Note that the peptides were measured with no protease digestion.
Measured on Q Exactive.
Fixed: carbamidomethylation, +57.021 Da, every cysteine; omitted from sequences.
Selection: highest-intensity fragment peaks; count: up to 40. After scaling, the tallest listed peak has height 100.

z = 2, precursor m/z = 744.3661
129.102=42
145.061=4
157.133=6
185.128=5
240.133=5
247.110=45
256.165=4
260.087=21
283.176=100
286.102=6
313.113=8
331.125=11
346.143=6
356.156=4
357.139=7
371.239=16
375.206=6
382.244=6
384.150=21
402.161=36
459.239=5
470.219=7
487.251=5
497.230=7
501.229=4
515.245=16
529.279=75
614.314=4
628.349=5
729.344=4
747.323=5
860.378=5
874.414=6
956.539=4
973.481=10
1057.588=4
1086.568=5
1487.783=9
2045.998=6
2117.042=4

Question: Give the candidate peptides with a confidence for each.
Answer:
1. SGDAAIVDMVPGKPM - very strong, 99%

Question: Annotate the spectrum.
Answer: 145.061 is b2, 157.133 is internal AI-CO, 185.128 is internal AI, 247.110 is y2, 256.165 is internal AAI, 260.087 is b3, 283.176 is internal PGK, 313.113 is b4-H2O, 331.125 is b4, 346.143 is internal VDM, 375.206 is y3, 382.244 is internal VPGK, 384.150 is b5-H2O, 402.161 is b5, 487.251 is a6, 497.230 is b6-H2O, 515.245 is b6, 529.279 is y5, 614.314 is b7, 628.349 is y6, 729.344 is b8, 860.378 is b9, 874.414 is y8, 973.481 is y9, 1086.568 is y10

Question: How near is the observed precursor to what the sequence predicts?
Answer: The calculated value is m/z 744.3653, and the resulting error is +1.1 ppm.

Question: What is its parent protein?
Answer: Elongation factor 1-alpha 1 (Eef1a1, P10126), residues 396 to 410.

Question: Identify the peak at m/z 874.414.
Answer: The ion observed at m/z 874.414 is y8. It represents the last 8 residues (DMVPGKPM), charge 1+.